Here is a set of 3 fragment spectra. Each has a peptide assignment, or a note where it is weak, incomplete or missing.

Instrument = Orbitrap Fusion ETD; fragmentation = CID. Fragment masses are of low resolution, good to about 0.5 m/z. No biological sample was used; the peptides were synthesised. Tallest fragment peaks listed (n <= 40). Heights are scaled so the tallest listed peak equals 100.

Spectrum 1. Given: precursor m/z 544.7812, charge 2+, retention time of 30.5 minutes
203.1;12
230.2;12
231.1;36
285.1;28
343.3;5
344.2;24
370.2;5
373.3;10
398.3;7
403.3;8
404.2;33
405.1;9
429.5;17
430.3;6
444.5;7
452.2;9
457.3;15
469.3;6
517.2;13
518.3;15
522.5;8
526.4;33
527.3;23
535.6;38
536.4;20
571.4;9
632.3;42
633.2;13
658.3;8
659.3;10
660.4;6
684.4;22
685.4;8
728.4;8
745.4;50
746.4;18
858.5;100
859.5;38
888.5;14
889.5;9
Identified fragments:
y7+: 858.5
y6+: 745.4
y5+: 632.3
y7+ isotope: 859.5
precursor-H2O++: 535.6
b2+: 231.1
b3+: 344.2
y6+ isotope: 746.4
y4+: 518.3
b4+: 457.3
y5+ isotope: 633.2
a2+: 203.1
y6++: 373.3
b5+: 571.4
y6-NH3+: 728.4
y3+: 403.3
Interpretation: TELLNDVER (confidence 99%)
Elemental formula: C45H77N13O18
Backbone bonds with an ion: 5 of 8
Observed mass: 1087.548 Da

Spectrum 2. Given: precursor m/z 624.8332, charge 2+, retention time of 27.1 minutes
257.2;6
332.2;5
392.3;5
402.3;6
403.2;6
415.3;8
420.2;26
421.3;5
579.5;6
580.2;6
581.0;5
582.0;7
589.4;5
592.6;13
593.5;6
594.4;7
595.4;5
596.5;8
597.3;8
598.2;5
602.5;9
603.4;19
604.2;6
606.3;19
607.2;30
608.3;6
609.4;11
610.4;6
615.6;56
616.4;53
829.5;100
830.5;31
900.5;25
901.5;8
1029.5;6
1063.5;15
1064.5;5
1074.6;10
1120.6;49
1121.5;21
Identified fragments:
y7+: 829.5
precursor-H2O++: 615.6
y10+: 1120.6
y7+ isotope: 830.5
b4+: 420.2
y8+: 900.5
y10+ isotope: 1121.5
y5+: 603.4
y9+: 1063.5
b10+: 1074.6
y7++: 415.3
y8+ isotope: 901.5
b4-NH3+: 403.2
y5+ isotope: 604.2
b4-H2O+: 402.3
b4+ isotope: 421.3
b3-NH3+: 332.2
a4+: 392.3
y9+ isotope: 1064.5
Interpretation: KGYAPESVLER (confidence 99%)
Elemental formula: C55H89N15O18
Backbone bonds with an ion: 6 of 10
Observed mass: 1247.652 Da

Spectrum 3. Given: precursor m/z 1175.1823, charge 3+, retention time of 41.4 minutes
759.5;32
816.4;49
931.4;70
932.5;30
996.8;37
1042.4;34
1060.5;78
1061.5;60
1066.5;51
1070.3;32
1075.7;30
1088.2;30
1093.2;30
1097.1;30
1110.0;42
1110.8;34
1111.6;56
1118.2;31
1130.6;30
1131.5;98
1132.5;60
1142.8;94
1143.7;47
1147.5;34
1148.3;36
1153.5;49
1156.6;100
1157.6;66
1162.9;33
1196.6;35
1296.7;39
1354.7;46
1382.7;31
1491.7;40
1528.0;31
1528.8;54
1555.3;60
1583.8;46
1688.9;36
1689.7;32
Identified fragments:
b12+ or y21++: 1131.5
y20++: 1066.5
b22++: 1153.5
Interpretation: GVGASEGGEEEEEEEETEEVAEAAGGSGRARWAR with an M+3 precursor (confidence 50%); or ETSASSSQPQDNSQVHRETEDVDYGETDFHK (confidence 5%)
The evidence is split between these peptides.
Observed mass: 3522.525 Da (M+3 peak)